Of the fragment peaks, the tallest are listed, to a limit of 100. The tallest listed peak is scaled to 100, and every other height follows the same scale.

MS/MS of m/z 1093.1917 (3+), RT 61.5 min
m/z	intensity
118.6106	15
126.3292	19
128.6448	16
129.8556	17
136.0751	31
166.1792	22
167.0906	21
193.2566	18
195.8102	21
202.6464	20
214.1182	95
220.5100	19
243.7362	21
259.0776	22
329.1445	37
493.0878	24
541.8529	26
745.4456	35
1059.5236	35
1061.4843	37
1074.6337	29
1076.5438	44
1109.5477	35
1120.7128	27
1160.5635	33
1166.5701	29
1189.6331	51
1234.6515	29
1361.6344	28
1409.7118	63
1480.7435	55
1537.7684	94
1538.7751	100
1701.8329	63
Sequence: GGVLDM(ox)ETEIVSSATAYGAGYIDESLKDLEK (confidence 0.90)
Mods: oxidation on M6
Precursor error: -1.9 ppm
Cleavages seen: 9 of 30
Protein: Formate acetyltransferase (pflB, A0A2D3LN74)
Protein positions: 62-92
Organism: Prevotella intermedia
Neutral mass: 3276.553 Da
Fragment matches:
mz,ion
745.4456,y6
1076.5438,y9
1189.6331,y10
1409.7118,y12
1480.7435,y13
1537.7684,y14
1059.5236,y20++
214.1182,b3
1061.4843,b10
1160.5635,b11
136.0751,imm Y
1538.7751,y14 M+1

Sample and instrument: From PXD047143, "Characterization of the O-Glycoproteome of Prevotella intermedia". The biological source of the sample is Prevotella intermedia ATCC 25611 = DSM 20706. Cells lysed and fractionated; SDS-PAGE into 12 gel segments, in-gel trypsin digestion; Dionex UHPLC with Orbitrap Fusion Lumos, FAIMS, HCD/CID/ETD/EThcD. Sample details: strain: ATCC 25611. For digestion, trypsin was used. Spectrometer: Orbitrap Fusion Lumos.